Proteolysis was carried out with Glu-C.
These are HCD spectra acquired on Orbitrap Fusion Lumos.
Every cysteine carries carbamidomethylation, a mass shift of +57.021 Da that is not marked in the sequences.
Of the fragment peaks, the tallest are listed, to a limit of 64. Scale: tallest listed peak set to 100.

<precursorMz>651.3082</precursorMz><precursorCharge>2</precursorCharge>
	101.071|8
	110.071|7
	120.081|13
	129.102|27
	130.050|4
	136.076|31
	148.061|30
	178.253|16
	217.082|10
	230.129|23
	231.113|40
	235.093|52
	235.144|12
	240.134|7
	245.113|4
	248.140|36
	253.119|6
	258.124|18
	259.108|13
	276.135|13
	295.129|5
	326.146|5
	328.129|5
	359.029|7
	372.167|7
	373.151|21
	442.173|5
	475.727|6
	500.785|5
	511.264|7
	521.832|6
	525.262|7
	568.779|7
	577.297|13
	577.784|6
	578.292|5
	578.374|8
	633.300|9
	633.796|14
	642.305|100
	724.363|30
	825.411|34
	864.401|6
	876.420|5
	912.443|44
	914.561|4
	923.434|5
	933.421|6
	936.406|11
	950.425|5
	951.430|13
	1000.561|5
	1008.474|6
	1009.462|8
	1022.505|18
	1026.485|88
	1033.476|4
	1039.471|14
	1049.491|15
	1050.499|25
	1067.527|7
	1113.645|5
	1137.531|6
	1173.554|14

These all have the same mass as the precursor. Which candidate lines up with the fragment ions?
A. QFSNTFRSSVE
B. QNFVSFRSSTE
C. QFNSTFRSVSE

Option C, QFNSTFRSVSE.

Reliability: near certain, 99%
Marked peaks:
mz,ion
148.061,y1
235.093,y2
577.297,y5
724.363,y6
825.411,y7
912.443,y8
1026.485,y9
1173.554,y10
276.135,b2
1067.527,b9
577.784,b10++
130.050,y1-H2O
217.082,y2-H2O
1008.474,y9-H2O
1009.462,y9-NH3
258.124,b2-H2O
259.108,b2-NH3
372.167,b3-H2O
373.151,b3-NH3
864.401,b7-NH3
951.430,b8-NH3
475.727,b8-H2O++
1050.499,b9-NH3
525.262,b9-H2O++
1137.531,b10-NH3
568.779,b10-H2O++
101.071,a1
248.140,a2
642.305,prec-H2O++
120.081,immonium F